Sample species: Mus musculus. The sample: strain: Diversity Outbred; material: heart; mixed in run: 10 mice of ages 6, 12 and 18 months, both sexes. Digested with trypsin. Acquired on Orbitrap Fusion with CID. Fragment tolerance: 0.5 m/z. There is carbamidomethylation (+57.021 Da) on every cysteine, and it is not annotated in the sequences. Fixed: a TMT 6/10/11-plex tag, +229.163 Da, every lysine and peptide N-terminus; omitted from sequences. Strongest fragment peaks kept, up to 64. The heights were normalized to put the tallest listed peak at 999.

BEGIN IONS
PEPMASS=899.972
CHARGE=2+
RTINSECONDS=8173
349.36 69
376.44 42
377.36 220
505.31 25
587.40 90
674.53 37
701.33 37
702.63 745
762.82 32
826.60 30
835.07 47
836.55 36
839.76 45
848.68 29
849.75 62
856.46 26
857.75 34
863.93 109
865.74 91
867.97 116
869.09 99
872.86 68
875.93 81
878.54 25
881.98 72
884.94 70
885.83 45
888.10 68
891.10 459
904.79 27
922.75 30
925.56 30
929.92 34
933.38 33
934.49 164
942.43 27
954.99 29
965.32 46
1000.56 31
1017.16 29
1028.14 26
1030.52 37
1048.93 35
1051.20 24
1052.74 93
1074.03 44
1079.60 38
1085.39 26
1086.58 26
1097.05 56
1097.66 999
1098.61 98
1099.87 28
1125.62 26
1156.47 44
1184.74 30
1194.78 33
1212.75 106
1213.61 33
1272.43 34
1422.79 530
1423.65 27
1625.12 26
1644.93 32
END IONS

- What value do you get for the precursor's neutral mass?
  Computed: 1797.929 Da. Method: (m/z − 1.00728) × 2.

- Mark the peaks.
  1097.66 y9, 702.63 b4, 1422.79 y12, 891.10 precursor-H2O++, 377.36 b1, 934.49 y8, 1212.75 y10 or b8, 1098.61 y9 13C, 865.74 b5, 587.40 y5 or b3, 349.36 a1, 376.44 y3-NH3, 1079.60 y9-H2O, 1184.74 a8, 1423.65 y12 13C, 1125.62 b7, 1625.12 b12

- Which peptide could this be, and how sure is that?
    FPIDYPYSPPAFR (99%)

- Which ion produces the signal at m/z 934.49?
  The signal at m/z 934.49 is annotated y8: the last 8 residues (PYSPPAFR), charge 1+.